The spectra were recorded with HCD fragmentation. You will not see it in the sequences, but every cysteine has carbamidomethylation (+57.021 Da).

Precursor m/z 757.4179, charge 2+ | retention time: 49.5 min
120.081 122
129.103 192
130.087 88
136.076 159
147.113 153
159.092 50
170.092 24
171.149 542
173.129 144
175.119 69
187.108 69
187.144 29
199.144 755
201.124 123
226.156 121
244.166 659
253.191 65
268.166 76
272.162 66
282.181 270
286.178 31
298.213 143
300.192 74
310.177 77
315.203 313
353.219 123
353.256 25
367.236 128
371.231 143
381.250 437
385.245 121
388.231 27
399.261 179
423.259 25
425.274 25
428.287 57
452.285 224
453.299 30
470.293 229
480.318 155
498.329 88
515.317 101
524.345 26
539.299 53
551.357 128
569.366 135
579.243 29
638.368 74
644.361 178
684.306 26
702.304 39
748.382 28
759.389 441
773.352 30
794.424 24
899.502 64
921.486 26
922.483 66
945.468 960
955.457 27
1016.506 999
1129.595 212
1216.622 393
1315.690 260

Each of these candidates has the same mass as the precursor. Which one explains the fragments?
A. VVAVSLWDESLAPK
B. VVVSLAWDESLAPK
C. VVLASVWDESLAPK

Option B: VVVSLAWDESLAPK.

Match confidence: 99%
Labelled peaks: 147.113 y1, 244.166 y2, 315.203 y3, 428.287 y4, 515.317 y5, 644.361 y6, 759.389 y7, 945.468 y8, 1016.506 y9, 1129.595 y10, 1216.622 y11, 1315.690 y12, 199.144 b2, 298.213 b3, 385.245 b4, 498.329 b5, 569.366 b6, 129.103 y1-H2O, 130.087 y1-NH3, 226.156 y2-H2O, 367.236 b4-H2O, 480.318 b5-H2O, 551.357 b6-H2O, 171.149 a2, 173.129 internal-SL-CO, 187.108 internal-VS, 201.124 internal-SL, 268.166 internal-VVS-H2O, 272.162 internal-SLA, 282.181 internal-LAP, 286.178 internal-VVS, 300.192 internal-VSL, 371.231 internal-VSLA, 399.261 internal-VVSL, 159.092 Imm-W